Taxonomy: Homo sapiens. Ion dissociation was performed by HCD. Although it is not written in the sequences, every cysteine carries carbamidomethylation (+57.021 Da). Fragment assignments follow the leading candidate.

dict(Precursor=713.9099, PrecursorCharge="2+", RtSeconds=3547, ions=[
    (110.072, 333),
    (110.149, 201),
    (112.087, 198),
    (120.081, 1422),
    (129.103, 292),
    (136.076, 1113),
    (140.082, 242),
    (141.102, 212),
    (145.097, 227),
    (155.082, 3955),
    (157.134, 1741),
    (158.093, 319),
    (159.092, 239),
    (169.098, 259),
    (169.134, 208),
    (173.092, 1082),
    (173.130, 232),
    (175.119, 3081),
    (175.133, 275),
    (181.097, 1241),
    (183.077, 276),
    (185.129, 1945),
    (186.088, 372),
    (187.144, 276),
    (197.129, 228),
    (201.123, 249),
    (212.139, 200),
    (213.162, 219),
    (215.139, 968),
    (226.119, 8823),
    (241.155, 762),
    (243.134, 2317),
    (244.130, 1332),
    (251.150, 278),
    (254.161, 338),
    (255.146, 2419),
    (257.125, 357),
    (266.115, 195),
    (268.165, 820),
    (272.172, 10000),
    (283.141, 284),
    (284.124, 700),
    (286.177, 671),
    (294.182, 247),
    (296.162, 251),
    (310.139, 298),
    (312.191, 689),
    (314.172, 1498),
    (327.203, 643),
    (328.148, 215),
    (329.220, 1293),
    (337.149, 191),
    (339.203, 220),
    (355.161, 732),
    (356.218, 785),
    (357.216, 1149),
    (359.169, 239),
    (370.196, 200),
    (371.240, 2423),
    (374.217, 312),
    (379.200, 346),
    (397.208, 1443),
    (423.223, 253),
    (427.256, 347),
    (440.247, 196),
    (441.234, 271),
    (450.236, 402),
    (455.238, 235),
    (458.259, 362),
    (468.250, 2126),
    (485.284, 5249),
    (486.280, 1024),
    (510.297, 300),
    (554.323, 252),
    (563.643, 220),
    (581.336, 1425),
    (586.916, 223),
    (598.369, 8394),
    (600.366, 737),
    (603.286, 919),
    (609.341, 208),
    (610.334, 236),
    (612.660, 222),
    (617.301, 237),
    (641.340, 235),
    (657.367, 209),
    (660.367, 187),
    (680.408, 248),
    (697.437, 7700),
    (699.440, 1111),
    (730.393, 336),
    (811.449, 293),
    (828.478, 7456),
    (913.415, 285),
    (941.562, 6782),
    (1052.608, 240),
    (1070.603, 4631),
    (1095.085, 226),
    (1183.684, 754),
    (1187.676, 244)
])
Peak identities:
| m/z | ion |
|---|---|
| 112.087 | Imm-R-NH3 |
| 145.097 | a2 |
| 155.082 | b2-H2O |
| 157.134 | internal-AL-CO |
| 158.093 | y1-NH3 |
| 169.134 | internal-VP-CO |
| 173.092 | b2 |
| 175.119 | y1 |
| 185.129 | internal-AL |
| 197.129 | internal-VP |
| 213.162 | internal-VL |
| 215.139 | internal-LE-CO |
| 226.119 | b3-H2O |
| 243.134 | internal-LE |
| 244.130 | b3 |
| 254.161 | y2-H2O |
| 255.146 | y2-NH3 |
| 268.165 | internal-TAL-H2O |
| 272.172 | y2 |
| 286.177 | internal-TAL |
| 296.162 | internal-ALE-H2O |
| 314.172 | internal-ALE |
| 327.203 | internal-VLN |
| 329.220 | a4 |
| 339.203 | b4-H2O |
| 356.218 | internal-LEL |
| 357.216 | b4 |
| 371.240 | y3 |
| 427.256 | internal-ALEL |
| 468.250 | b5-H2O |
| 485.284 | y4 |
| 581.336 | b6-H2O |
| 598.369 | y5 |
| 680.408 | y6-NH3 |
| 697.437 | y6 |
| 828.478 | y7 |
| 941.562 | y8 |
| 1070.603 | y9 |
| 1183.684 | y10 |
Assignment: ATALELMVLNVPR [0.99]
Chemical formula: C63H111N17O18S
Calculated mass: 1425.8014 Da
Error: +2.7 ppm
Measured neutral mass: 1425.805 Da
Order not fixed by the main ion series: A1-T2